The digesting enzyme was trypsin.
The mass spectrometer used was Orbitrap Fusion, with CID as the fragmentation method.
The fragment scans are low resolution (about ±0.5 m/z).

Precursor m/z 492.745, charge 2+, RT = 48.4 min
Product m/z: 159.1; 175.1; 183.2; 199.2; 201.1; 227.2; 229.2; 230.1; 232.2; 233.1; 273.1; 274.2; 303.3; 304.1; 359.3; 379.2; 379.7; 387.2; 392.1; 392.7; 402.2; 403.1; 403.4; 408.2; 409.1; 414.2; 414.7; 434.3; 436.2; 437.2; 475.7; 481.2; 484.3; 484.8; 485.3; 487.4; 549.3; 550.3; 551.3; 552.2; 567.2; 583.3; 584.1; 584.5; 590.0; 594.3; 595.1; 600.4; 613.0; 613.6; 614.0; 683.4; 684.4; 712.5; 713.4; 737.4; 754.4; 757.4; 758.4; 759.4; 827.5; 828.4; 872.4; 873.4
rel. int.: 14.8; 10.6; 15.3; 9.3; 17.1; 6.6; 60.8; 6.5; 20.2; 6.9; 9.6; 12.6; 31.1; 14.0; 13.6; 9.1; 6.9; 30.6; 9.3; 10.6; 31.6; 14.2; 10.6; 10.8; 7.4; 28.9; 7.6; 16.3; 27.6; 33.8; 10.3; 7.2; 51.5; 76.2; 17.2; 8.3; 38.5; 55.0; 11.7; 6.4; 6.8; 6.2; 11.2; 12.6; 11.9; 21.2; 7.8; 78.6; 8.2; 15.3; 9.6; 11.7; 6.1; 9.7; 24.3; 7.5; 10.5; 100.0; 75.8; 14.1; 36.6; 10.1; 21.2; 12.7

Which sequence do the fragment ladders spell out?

Precursor neutral mass is 983.475 Da (m/z 492.745, charge state 2+).

The y ions, taken from the C-terminus, build up from water plus a proton (19.018):
y1 175.1: +156.1 = R
y2 232.2: +57.1 = G
y3 303.3: +71.1 = A
y4 402.2: +98.9 = V
y5 549.3: +147.1 = F
y6 712.5: +163.2 = Y
Subtracting the last y ion from MH+: 272.0 = a gap (residues unknown)

Stepping through the b ions from the N-terminus, beginning from a proton (1.007):
b2 159.1: +158.1 = tentatively A + S, or G + T, order unknown
b3 273.1: +114.0 = N
b4 436.2: +163.1 = Y
b5 583.3: +147.1 = F

Sequence with mass gaps: [158.1 Da]NYFVAGR.

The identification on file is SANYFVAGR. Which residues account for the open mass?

The gap of 158.1 is SA, calculated 158.069.
Whole peptide: calculated 983.482 Da, measured 983.475.

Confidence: very strong, 99%
Peak annotations: 175.1 y1 +R | 232.2 y2 +G | 303.3 y3 +A | 402.2 y4 +V | 549.3 y5 +F | 712.5 y6 +Y | 159.1 b2 +SA | 273.1 b3 +N | 436.2 b4 +Y | 583.3 b5 +F | 408.2 a4